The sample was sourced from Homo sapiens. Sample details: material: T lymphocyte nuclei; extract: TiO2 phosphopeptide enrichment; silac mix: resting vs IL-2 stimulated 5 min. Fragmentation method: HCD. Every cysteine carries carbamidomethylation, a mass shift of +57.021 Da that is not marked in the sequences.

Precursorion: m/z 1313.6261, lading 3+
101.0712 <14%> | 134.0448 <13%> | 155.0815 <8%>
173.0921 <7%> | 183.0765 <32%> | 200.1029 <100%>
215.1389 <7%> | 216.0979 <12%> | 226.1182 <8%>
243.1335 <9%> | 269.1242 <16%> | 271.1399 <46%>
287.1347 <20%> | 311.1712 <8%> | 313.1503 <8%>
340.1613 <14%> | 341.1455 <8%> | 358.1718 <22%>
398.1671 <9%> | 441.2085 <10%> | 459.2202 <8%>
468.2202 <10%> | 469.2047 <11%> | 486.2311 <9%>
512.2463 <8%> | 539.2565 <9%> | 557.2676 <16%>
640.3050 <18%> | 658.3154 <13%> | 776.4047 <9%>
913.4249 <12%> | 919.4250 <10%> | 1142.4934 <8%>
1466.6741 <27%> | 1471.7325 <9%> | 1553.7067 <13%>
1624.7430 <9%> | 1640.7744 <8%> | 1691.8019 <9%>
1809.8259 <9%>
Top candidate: AQASQATPVNLTNHSYFNLAGQASPNINDHEVTIEAD with an M+1 precursor 0.90
Bond coverage: 13 of 36
Neutral mass: 3937.856 Da (M+1 peak)
Annotated peaks: 101.0712 (imm(Q)); 134.0448 (y1); 155.0815 (int(AT-H2O)); 173.0921 (int(AT)); 183.0765 (b2-NH3); 200.1029 (b2); 215.1389 (int(LT)); 216.0979 (int(SQ)); 243.1335 (int(IE)); 269.1242 (int(QAS-H2O)); 271.1399 (b3); 287.1347 (int(QAS)); 311.1712 (int(PVN)); 340.1613 (b4-H2O); 341.1455 (b4-NH3); 358.1718 (b4); 468.2202 (b5-H2O); 469.2047 (b5-NH3); 486.2311 (b5); 539.2565 (b6-H2O); 557.2676 (b6); 640.3050 (b7-H2O); 658.3154 (b7); 913.4249 (y8); 1142.4934 (y10); 1466.6741 (y13); 1553.7067 (y14); 1624.7430 (y15); 1640.7744 (y30++); 1809.8259 (y17)